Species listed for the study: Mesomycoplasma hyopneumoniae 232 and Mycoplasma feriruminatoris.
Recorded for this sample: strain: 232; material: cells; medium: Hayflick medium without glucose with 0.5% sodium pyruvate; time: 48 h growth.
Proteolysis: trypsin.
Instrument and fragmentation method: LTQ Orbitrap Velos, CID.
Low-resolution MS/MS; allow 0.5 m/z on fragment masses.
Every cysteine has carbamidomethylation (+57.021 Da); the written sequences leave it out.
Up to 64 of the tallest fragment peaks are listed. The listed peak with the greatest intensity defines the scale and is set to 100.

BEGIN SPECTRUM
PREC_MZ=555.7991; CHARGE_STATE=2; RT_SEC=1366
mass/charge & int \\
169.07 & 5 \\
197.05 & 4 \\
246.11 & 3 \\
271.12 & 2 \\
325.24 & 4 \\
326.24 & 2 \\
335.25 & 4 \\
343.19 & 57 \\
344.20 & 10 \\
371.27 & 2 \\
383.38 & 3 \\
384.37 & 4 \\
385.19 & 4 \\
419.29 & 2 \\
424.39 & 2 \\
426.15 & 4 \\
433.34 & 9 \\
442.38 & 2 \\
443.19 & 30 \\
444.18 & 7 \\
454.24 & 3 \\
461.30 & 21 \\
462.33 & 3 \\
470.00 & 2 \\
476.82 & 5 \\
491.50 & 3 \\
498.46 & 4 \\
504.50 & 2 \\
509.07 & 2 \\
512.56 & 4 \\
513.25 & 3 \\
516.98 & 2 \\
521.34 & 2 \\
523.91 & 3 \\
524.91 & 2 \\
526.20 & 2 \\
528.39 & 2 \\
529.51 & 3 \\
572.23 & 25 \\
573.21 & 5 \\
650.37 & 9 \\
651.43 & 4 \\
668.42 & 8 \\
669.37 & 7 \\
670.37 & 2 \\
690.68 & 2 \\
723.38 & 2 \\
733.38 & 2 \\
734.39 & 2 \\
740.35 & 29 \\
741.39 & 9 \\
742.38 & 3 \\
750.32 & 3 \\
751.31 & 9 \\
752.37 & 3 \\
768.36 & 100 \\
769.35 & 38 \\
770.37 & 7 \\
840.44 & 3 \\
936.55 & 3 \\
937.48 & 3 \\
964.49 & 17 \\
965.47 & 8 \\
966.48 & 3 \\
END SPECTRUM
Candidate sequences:
- NRGDEPVPVK, 99%
Elemental formula: C47H79N15O16
Theoretical neutral mass: 1109.5829 Da
Error: +0.7 ppm
Intensity explained: 71%
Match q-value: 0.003
Protein match: Large ribosomal subunit protein uL11 (rplK, Q600J6)
Observed mass: 1109.584 Da
Order not fixed by the main ion series: N1-R2, G3-D4
Fragment ions: y2 (246.11), y3 (343.19), y4 (442.38), y6 (668.42), y8 (840.44), b2 (271.12), b4 (443.19), b5 (572.23), b7 (768.36), b8^2 (433.34), b9 (964.49), y3-H2O (325.24), y5-H2O (521.34), y6-H2O (650.37), b4-NH3 (426.15), b7-H2O (750.32), b7-NH3 (751.31), a7 (740.35), b4 iso1 (444.18), b5 iso1 (573.21), b7-NH3 iso1 (752.37), b7 iso1 (769.35), b9 iso1 (965.47)